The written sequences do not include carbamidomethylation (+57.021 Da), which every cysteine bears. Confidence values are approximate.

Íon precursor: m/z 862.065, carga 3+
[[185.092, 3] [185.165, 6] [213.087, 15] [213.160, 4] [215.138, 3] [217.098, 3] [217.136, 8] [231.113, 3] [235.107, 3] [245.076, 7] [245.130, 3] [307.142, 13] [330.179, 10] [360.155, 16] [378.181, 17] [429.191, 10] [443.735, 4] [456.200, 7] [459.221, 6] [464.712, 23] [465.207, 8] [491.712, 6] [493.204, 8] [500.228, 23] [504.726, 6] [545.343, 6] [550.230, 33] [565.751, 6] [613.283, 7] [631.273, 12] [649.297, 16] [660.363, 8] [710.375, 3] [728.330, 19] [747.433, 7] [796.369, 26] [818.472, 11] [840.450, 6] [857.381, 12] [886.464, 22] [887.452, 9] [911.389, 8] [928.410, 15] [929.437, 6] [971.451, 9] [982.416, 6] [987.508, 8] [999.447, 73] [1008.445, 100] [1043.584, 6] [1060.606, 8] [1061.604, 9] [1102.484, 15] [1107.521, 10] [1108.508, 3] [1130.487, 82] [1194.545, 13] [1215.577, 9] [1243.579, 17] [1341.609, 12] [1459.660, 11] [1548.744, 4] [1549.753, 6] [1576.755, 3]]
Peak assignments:
* 307.142 = y2 +CK
* 378.181 = y3 +A
* 493.204 = y4 +D
* 550.230 = y5 +G
* 649.297 = y6 +V
* 796.369 = y7 +F
* 911.389 = y8 +D
* 456.200 = y8++
* 1008.445 = y9 +P
* 504.726 = y9++
* 1107.521 = y10 +V
* 1194.545 = y11 +S
* 1341.609 = y12 +F
* 500.228 = b4
* 728.330 = b6 +ID
* 857.381 = b7 +E
* 429.191 = b7++
* 928.410 = b8 +A
* 464.712 = b8++
* 999.447 = b9 +A
* 1130.487 = b10 +M
* 565.751 = b10++
* 1243.579 = b11 +I
* 1576.755 = b14 +FSV
* 982.416 = b9-NH3
* 491.712 = b9-NH3++
* 613.283 = b11-H2O++
* 1459.660 = b13-H2O
* 971.451 = a9
* 1215.577 = a11
* 1548.744 = a14
* 185.092 = int. PD-CO
* 213.087 = int. PD
* 217.098 = int. FS-H2O
* 217.136 = int. MI-CO
* 235.107 = int. FS
* 245.076 = int. DE
* 245.130 = int. MI
* 360.155 = int. PDF
* 459.221 = int. VPDF
* 631.273 = int. PDFVGD
* 1549.753 = a14 13C
Leading candidate: NRDNIDEAAMIFSVPDFVGDACK
Conf.: 0.99
PTMs: only the fixed ones
Molecular formula: C110H170N30O38S2
Explained intensity: 81%
Backbone bonds with an ion: 17 of 22
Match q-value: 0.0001
Source protein: Major vault protein (DPMN_006626, A0A9D4MRT3)
Location: 547-569
Protein's organism: Dreissena polymorpha
Neutral mass: 2583.173 Da

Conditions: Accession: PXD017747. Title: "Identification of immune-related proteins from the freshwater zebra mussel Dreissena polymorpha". The biological source of the sample is Dreissena polymorpha. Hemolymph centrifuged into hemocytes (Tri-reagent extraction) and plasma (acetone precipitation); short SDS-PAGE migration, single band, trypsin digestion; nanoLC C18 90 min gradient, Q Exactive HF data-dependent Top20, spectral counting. Peptides were generated by digestion with trypsin. Mass spectrometer used: Q Exactive HF.